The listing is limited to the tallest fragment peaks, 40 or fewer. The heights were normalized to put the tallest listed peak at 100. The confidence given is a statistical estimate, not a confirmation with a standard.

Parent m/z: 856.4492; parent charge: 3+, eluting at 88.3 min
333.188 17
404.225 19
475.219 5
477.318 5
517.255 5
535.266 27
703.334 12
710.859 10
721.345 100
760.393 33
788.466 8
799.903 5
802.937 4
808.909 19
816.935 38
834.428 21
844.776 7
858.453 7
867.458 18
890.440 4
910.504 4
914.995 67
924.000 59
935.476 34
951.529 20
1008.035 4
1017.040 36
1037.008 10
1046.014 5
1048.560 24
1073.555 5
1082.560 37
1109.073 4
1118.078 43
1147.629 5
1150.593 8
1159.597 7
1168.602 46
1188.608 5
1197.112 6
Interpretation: LHILPDVYPAGDEVLTIWMATGR (99%)
Mods: none
Calculated mass: 2566.3254 Da
Cleavages seen: 13 of 22
Fragment matches: y3 333.19 | y4 404.23 | y5 535.27 | y6 721.35 | y7 834.43 | y8 935.48 | y9 1048.56 | y10 1147.63 | y15++ 808.91 | y16++ 890.44 | y19++ 1046.01 | b4 477.32 | b7 788.47 | b8 951.53 | b13++ 710.86 | b14++ 760.39 | b15++ 816.94 | b16++ 867.46 | b17++ 924.00 | b18++ 1017.04 | b19++ 1082.56 | b20++ 1118.08 | b21++ 1168.60 | b22++ 1197.11 | y5-H2O 517.26 | y6-H2O 703.33 | y15-H2O++ 799.90 | y19-H2O++ 1037.01 | y21-NH3++ 1150.59 | b16-H2O++ 858.45 | b17-H2O++ 915.00 | b18-H2O++ 1008.04 | b19-H2O++ 1073.56 | b20-H2O++ 1109.07 | b21-H2O++ 1159.60 | int(PDVY) 475.22

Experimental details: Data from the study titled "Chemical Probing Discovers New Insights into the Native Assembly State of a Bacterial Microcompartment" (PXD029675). Organism: Salmonella enterica subsp. enterica serovar Typhimurium str. LT2. Microcompartments cross-linked with DSSO (1 h, room temperature), quenched with DTT, S-Trap trypsin digestion; Orbitrap Fusion Lumos with ETD, MS2 or MS2-MS3 acquisition for cross-link identification. Experimental condition: strain: LT2; treatment: DSSO cross-linker. The peptides result from digestion with trypsin. Mass spectrometer: Orbitrap Fusion Lumos. Fragmentation method: CID.